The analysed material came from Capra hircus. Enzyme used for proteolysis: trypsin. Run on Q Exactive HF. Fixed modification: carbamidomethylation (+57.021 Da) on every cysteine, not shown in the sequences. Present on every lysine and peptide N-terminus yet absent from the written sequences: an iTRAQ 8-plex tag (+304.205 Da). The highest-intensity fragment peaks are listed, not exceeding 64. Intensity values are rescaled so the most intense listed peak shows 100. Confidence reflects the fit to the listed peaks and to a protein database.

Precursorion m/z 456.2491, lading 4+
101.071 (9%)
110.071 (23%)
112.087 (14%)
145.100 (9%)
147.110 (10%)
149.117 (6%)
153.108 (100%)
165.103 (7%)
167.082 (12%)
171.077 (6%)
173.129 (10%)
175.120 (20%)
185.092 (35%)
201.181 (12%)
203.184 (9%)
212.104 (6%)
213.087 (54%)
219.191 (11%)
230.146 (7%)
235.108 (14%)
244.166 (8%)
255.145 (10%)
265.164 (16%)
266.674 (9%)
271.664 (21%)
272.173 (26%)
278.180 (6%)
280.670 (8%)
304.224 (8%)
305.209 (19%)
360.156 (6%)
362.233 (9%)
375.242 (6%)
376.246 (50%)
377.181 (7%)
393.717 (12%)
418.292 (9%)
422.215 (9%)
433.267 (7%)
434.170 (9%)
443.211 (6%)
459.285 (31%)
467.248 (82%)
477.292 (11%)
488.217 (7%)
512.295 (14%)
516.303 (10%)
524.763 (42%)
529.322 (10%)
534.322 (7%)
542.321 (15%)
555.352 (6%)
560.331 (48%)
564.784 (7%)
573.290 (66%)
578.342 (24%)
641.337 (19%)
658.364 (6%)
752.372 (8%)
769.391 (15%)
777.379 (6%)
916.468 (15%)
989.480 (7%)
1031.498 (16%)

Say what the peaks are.
101.071 Q immonium | 112.087 R-NH3 immonium | 175.120 y1 | 185.092 int. PD-CO | 213.087 int. PD | 255.145 y2-NH3 | 265.164 y4++ | 272.173 y2 | 360.156 int. PDF | 376.246 b1 | 393.717 y6++ | 459.285 b2-H2O | 467.248 y7++ | 477.292 b2 | 488.217 int. PDFQ | 512.295 y4-NH3 | 524.763 y8++ | 529.322 y4 | 560.331 b3-H2O | 564.784 y9-NH3++ | 573.290 y9++ | 578.342 b3 | 641.337 y5-NH3 | 658.364 y5 | 769.391 y6-NH3 | 916.468 y7-NH3 | 1031.498 y8-NH3

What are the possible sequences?
1. ATTVPDFQETRPR (99%)

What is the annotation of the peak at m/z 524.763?
At m/z 524.763: y8++, corresponding to the last 8 residues (DFQETRPR), charge 2+.

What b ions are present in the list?
b1, b2 and b3.

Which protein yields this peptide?
Endophilin-B2 (A0A8C2SHM9), residues 235 to 247 (other genes whose proteins hold it: 5).